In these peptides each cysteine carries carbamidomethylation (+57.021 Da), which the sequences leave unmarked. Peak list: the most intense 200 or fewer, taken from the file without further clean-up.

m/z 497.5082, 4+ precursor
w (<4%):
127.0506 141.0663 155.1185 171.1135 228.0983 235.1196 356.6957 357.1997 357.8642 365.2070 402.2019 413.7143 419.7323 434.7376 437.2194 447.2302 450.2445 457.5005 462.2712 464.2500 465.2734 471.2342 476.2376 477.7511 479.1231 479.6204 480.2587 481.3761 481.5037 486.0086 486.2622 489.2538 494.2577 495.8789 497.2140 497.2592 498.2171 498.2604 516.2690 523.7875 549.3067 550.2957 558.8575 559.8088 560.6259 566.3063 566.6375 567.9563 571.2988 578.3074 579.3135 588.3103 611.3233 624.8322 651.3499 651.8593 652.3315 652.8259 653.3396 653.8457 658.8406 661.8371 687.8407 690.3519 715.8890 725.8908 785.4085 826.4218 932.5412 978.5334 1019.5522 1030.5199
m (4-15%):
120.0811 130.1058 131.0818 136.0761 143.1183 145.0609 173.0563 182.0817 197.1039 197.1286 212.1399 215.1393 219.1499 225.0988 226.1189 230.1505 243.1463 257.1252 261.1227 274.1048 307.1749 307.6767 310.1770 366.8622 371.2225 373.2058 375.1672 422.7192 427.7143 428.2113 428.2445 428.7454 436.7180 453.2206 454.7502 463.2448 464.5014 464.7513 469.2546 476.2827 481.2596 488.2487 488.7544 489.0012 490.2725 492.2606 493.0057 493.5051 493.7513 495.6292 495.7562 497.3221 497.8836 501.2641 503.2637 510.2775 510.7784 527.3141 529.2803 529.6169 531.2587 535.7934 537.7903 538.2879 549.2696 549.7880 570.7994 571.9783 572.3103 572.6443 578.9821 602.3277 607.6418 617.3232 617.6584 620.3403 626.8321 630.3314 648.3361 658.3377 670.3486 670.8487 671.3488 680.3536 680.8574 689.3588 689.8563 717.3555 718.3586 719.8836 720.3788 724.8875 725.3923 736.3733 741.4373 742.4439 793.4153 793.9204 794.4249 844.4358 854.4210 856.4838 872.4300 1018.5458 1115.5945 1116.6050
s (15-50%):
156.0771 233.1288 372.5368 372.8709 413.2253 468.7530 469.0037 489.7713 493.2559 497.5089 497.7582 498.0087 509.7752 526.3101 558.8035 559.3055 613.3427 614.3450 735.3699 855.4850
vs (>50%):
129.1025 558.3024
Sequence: DGTKFVSHPYNKSIRTH - 99%
Modified residues: none; Monoisotopic mass: 1986.0072 Da; Precursor error: -1.7 ppm; Share of listed intensity explained: 66%; Cleavages seen: 16 of 16; Precursor neutral mass: 1986.004 Da; Stretches of unproven order: none
Peaks accounted for: 120.0811 [immonium F], 136.0761 [immonium Y], 145.0609 [a2], 156.0771 [y1], 173.0563 [b2], 197.1039 [int(SH-28)], 212.1399 [int(TK-18)], 225.0988 [int(SH)], 230.1505 [int(TK)], 233.1288 [int(PY-28)], 235.1196 [int(HP)], 243.1463 [int(NK)], 257.1252 [y2], 261.1227 [int(PY)], 274.1048 [b3], 307.1749 [y5^2], 307.6767 [y5^2 13C], 371.2225 [y6^2], 372.5368 [y9^3], 372.8709 [y9^3 13C], 373.2058 [y9^3 13C2], 375.1672 [int(PYN)], 402.2019 [b4], 413.2253 [y3], 419.7323 [y7-17^2], 427.7143 [b8-18^2], 428.2445 [y7^2], 428.7454 [y7^2 13C], 436.7180 [b8^2], 437.2194 [b8^2 13C], 447.2302 [y11^3], 462.2712 [int(KFVS)], 468.7530 [y16^4], 469.0037 [y16^4 13C], 469.2546 [y16^4 13C2], 471.2342 [int(FVSH)], 476.2376 [b9-18^2], 480.2587 [y12^3], 493.0057 [prec-18^4], 493.2559 [prec-17^4], 493.5051 [prec-17^4 13C], 493.7513 [prec-17^4 13C2], 497.5089 [prec^4], 497.7582 [prec^4 13C], 498.0087 [prec^4 13C2], 498.2604 [prec^4 13C3], 501.2641 [y8-17^2], 503.2637 [int(PYNK)], 509.7752 [y8^2], 510.2775 [y8^2 13C], 510.7784 [y8^2 13C2], 526.3101 [y4], 527.3141 [y4 13C], 529.2803 [y13^3], 529.6169 [y13^3 13C], 531.2587 [b5-18], 549.2696 [b5], 549.7880 [y9-17^2], 558.3024 [y9^2], 558.8035 [y9^2 13C], 559.3055 [y9^2 13C2], 559.8088 [y9^2 13C3], 571.9783 [y14^3], 572.3103 [y14^3 13C], 572.6443 [y14^3 13C2], 611.3233 [b16^3], 613.3427 [y5], 614.3450 [y5 13C], 620.3403 [a6], 626.8321 [y10^2], 630.3314 [b6-18], 648.3361 [b6], 661.8371 [y11-17^2], 670.3486 [y11^2], 670.8487 [y11^2 13C], 671.3488 [y11^2 13C2], 687.8407 [b12^2], 717.3555 [b7-18], 718.3586 [b7-18 13C], 719.8836 [y12^2], 720.3788 [y12^2 13C], 735.3699 [b7], 736.3733 [b7 13C], 741.4373 [y6], 742.4439 [y6 13C], 793.4153 [y13^2], 793.9204 [y13^2 13C], 794.4249 [y13^2 13C2], 844.4358 [a8], 854.4210 [b8-18], 855.4850 [y7], 856.4838 [y7 13C], 872.4300 [b8], 1018.5458 [y8], 1019.5522 [y8 13C], 1115.5945 [y9], 1116.6050 [y9 13C]

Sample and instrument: Protease: Asp-N. Data were collected with HCD fragmentation on Orbitrap Exploris 480.